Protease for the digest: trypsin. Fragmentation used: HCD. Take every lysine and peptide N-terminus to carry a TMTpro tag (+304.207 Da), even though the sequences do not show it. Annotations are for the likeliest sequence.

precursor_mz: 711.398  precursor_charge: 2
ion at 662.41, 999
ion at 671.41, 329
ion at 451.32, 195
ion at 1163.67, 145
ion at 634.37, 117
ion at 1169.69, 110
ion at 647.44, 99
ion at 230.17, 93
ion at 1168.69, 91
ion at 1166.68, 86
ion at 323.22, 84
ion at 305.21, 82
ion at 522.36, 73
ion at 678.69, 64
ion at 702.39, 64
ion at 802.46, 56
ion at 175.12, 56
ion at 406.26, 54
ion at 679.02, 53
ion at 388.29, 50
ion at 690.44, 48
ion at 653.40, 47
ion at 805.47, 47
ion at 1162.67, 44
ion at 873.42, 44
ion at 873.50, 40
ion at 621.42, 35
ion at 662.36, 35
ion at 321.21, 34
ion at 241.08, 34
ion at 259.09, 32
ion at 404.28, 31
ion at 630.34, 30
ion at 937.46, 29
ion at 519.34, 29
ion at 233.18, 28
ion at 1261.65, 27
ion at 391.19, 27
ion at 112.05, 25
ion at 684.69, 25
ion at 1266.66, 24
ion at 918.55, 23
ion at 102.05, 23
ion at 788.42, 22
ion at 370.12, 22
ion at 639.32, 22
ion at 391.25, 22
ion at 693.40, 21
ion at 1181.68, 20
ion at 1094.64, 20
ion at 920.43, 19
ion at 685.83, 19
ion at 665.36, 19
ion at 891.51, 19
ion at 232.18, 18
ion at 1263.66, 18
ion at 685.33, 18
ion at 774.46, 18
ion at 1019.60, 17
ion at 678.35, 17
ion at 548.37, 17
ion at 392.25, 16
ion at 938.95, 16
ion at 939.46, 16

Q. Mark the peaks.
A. precursor-H3PO4++ at 662.41, y1 at 451.32, b3 at 634.37, cleaved tag at 305.21, y2 at 522.36, precursor-H2O++ at 702.39, b5-H3PO4 at 802.46, b1 at 406.26, y4-H3PO4 at 690.44, y5-H3PO4 at 805.47, b6-H3PO4 at 873.50, y3 at 621.42, b2 at 519.34, y6-H3PO4 at 918.55, y4 at 788.42

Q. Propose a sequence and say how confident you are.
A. TLDS(+79.97)VAK, confident, 99%

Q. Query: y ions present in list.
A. y1, y2, y3 and y4.